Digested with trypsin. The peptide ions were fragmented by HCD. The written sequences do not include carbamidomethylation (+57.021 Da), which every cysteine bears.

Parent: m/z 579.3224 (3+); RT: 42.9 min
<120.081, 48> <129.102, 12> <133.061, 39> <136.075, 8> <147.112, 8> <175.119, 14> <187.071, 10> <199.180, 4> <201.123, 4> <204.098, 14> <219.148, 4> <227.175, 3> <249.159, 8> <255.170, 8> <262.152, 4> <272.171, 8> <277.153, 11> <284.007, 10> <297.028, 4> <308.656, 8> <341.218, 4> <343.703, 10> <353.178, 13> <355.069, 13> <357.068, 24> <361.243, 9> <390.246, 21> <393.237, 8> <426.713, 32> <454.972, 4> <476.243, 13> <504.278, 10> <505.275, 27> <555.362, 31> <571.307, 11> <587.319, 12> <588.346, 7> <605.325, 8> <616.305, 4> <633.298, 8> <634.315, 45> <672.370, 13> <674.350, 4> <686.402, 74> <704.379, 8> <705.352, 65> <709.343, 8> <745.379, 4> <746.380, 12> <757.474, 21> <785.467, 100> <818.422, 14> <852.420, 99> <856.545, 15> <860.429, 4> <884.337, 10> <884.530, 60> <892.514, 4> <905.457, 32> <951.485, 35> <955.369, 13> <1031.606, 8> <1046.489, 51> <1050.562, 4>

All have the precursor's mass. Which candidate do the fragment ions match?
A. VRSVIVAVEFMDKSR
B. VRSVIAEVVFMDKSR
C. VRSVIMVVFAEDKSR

C = VRSVIMVVFAEDKSR.

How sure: very strong
What each peak is: 120.081: b2-NH3++; 175.119: y1; 262.152: y2; 308.656: y5-H2O++; 343.703: b6++; 353.178: y6++; 390.246: y3; 393.237: b7++; 426.713: y7++; 476.243: y8++; 505.275: y4; 555.362: b5; 616.305: y5-H2O; 634.315: y5; 686.402: b6; 705.352: y6; 757.474: a7; 785.467: b7; 852.420: y7; 856.545: a8; 884.530: b8; 951.485: y8; 1031.606: b9; 1050.562: y9